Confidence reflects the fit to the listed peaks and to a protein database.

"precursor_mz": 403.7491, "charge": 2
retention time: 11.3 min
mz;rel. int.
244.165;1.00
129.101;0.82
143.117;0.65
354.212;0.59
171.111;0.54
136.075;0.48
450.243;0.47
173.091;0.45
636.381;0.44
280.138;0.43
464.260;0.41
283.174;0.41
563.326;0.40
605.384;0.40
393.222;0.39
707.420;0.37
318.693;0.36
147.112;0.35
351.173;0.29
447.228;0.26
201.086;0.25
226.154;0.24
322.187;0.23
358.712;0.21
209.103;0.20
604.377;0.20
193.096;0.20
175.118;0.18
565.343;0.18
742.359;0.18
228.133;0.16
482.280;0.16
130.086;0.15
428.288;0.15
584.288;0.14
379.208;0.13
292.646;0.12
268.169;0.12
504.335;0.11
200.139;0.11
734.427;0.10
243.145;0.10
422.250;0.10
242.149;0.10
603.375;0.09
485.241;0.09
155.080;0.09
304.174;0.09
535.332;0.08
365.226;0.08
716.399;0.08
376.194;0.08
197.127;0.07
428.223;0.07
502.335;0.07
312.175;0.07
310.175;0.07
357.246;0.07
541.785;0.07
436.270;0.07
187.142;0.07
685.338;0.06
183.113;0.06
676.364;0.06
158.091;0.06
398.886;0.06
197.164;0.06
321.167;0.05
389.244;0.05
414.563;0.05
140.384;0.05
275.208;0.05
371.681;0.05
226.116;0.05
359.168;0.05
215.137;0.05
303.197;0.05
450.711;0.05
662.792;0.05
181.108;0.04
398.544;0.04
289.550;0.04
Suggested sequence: VAAHAIPK
Confidence: 0.99
Chemical formula: C37H63N11O9
Calculated mass: 805.4810 Da
Error: +3.3 ppm
Cleavages seen: 7 of 7
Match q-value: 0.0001
Organism: Caenorhabditis elegans
Observed mass: 805.484 Da
Fragment assignments:
y(1)-18	129.101
y(1)-17	130.086
a(2)	143.117
y(1)	147.112
b(2)	171.111
internal AH-28	181.108
internal AH	209.103
y(2)-18	226.154
b(3)	242.149
y(2)	244.165
internal AAH	280.138
y(5)^2	283.174
y(6)^2	318.693
internal HAI	322.187
internal AAHA	351.173
y(7)^2	354.212
y(3)	357.246
b(4)	379.208
internal AHAI	393.222
a(5)	422.250
y(4)	428.288
b(5)	450.243
a(6)	535.332
b(6)	563.326
y(5)	565.343
y(6)	636.381
y(7)	707.420

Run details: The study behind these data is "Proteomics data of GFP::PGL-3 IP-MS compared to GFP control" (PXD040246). Species: Caenorhabditis elegans. Conditions of this sample: material: embryos; treatment: heat stress (26 °C); extract: GFP-Trap immunoprecipitation. Enzymatic digestion was performed using trypsin. Acquisition details: instrument Orbitrap Exploris 480, fragmentation HCD.